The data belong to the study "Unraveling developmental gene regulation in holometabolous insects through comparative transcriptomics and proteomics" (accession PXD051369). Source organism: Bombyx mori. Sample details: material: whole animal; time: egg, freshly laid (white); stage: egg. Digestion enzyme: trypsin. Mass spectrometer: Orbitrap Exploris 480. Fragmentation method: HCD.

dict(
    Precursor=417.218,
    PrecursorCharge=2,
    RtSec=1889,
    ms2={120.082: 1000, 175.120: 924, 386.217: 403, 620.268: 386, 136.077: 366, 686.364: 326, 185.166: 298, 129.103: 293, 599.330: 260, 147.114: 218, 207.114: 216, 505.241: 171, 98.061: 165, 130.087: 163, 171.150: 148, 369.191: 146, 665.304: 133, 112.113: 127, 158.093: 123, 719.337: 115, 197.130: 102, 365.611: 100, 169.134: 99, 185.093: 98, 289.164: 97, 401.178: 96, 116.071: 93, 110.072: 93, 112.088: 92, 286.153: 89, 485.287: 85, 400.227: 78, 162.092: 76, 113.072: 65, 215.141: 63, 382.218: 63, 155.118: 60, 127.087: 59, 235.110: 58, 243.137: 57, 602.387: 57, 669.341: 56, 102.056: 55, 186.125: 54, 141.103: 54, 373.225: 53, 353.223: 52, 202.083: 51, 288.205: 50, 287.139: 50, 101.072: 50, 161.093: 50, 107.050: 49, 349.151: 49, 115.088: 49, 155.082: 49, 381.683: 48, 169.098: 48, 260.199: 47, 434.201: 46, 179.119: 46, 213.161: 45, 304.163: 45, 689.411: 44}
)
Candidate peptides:
1) FSNVPNR [very high, 99%]
Chemical formula: C36H56N12O11
Explained intensity: 46%
Source protein: TUG ubiquitin-like domain-containing protein (A0A8R2GAD7)
Position in protein: 60-66
Neutral mass: 832.421 Da
Ion assignments: 175.12 [y1]; 289.16 [y2]; 386.22 [y3]; 485.29 [y4]; 599.33 [y5]; 686.36 [y6]; 235.11 [b2]; 349.15 [b3]; 158.09 [y1-NH3]; 369.19 [y3-NH3]; 669.34 [y6-NH3]; 207.11 [a2]; 169.13 [internal VP-CO]; 197.13 [internal VP]; 202.08 [internal SN]; 112.09 [imm R-NH3]; 120.08 [imm F]